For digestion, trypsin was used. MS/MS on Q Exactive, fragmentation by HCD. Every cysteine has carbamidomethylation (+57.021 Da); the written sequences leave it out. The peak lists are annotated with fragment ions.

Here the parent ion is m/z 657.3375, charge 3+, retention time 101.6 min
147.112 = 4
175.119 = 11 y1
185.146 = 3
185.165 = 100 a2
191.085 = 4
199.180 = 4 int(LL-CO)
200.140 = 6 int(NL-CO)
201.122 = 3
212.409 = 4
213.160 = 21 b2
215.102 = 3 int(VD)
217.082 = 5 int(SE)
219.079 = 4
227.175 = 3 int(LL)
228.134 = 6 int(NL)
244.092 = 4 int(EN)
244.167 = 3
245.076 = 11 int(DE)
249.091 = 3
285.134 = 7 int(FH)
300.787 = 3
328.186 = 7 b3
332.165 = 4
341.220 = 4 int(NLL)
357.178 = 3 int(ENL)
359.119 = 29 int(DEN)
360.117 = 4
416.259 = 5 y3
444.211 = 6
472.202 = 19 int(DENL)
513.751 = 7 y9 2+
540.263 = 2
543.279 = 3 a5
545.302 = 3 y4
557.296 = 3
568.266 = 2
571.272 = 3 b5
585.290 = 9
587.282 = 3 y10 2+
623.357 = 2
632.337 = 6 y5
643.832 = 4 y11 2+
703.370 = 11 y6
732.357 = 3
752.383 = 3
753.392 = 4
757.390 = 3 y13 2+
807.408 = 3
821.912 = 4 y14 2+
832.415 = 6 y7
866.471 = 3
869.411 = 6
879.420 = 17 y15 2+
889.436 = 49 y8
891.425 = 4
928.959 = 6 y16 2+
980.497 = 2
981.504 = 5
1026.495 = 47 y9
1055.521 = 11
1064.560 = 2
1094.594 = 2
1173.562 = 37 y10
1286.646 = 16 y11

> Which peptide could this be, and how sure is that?
LVDENLLFHGEASEQLR [firm]

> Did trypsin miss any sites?
No missed sites.